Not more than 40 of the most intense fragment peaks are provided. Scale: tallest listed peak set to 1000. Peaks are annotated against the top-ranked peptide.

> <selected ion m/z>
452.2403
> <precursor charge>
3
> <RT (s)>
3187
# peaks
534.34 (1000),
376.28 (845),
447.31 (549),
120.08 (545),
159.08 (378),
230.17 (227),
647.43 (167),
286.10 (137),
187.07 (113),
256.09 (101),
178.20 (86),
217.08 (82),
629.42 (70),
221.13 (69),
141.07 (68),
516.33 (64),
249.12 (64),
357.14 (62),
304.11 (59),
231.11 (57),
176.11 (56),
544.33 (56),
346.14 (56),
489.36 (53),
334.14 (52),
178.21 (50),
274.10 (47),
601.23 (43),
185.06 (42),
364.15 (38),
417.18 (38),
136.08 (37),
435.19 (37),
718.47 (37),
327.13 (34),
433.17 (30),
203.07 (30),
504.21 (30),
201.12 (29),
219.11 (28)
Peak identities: 120.08 [immonium F], 159.08 [a2], 185.06 [DS-H2O internal], 187.07 [b2], 201.12 [LS internal], 203.07 [DS internal], 217.08 [TD internal], 219.11 [AF internal], 221.13 [FT-CO internal], 230.17 [whole tag], 231.11 [FT-H2O internal], 249.12 [FT internal], 256.09 [DSA-H2O internal], 274.10 [DSA internal], 286.10 [TDS-H2O internal], 304.11 [TDS internal], 334.14 [b3], 346.14 [FTD-H2O internal], 364.15 [FTD internal], 376.28 [y1], 417.18 [b4-H2O], 435.19 [b4], 447.31 [y2], 516.33 [y3-H2O], 534.34 [y3], 629.42 [y4-H2O], 647.43 [y4], 718.47 [y5]
Best candidate: DAFTDSALSAK[TMT6plex]
Reliability: 0.99
Modifications: a TMT 6/10/11-plex tag on K11 | Monoisotopic mass: 1353.6979 Da | Matched intensity: 89% | Protein match: Ataxin-2 (Atxn2, O70305) | Position in protein: 321-331 | Stretches of unproven order: D1-A2, D5-S6

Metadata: The sample was obtained from Mus musculus. Sample details: run type: fraction series; material: liver; genotype: Hlcs floxed; time: 24 h fasted; tmt mix: eGFP-injected control and iCre-injected Hlcs liver knockout; fraction: 23. The sample was digested using trypsin. Peptides were fragmented with HCD and the spectra were recorded on Orbitrap Fusion Lumos.